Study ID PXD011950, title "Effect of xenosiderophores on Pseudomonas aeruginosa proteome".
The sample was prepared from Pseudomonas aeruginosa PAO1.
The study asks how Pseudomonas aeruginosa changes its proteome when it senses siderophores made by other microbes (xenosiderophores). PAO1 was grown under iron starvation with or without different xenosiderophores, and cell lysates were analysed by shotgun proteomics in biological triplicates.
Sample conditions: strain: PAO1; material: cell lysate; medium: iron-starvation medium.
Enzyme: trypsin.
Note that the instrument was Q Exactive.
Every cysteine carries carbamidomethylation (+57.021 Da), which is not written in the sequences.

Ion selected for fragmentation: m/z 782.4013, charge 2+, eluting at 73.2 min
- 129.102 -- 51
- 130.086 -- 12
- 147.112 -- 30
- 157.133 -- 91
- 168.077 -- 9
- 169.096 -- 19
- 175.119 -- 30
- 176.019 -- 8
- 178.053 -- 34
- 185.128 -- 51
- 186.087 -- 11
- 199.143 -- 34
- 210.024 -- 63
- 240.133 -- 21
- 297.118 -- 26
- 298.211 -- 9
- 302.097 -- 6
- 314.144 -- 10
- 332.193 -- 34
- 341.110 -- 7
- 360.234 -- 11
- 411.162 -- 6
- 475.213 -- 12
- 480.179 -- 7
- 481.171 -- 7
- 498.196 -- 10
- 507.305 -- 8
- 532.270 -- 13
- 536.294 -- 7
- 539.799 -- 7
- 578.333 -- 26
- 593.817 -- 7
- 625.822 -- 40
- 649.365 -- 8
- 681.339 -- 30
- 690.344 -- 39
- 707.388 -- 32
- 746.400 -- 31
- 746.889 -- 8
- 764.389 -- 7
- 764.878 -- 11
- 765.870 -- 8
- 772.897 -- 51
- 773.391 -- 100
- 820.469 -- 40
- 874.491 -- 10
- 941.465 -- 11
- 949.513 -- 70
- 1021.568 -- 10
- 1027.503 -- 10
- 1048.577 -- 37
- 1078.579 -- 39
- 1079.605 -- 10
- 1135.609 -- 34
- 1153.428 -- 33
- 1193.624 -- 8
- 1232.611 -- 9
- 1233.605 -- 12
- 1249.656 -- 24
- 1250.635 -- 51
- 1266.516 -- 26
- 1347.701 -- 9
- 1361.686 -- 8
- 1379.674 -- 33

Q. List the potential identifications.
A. AIEGN(+0.98)GFKTLAEGQK
Match confidence: high, 98%

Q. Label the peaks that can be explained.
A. [(773.391, "parent-H2O++"), (157.133, "a2"), (129.102, "y1-H2O"), (1250.635, "y12"), (185.128, "b2"), (625.822, "y12++"), (690.344, "y13++"), (1078.579, "y10"), (332.193, "y3"), (1379.674, "y13"), (746.400, "y7"), (681.339, "y13-H2O++"), (147.112, "y1"), (532.270, "y5"), (130.086, "y1-NH3"), (1233.605, "y12-NH3"), (186.087, "int GQ"), (1021.568, "y9"), (874.491, "y8"), (1232.611, "b12"), (746.889, "y14++"), (1361.686, "y13-H2O"), (1193.624, "y11"), (539.799, "y10++"), (302.097, "int EGN(+0.98)")]

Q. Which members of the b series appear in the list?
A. b2 and b12.

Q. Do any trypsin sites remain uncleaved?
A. Uncut after K8; total 1.

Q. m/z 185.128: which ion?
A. The signal at m/z 185.128 corresponds to b2, namely the first 2 residues (AI), charge 1+.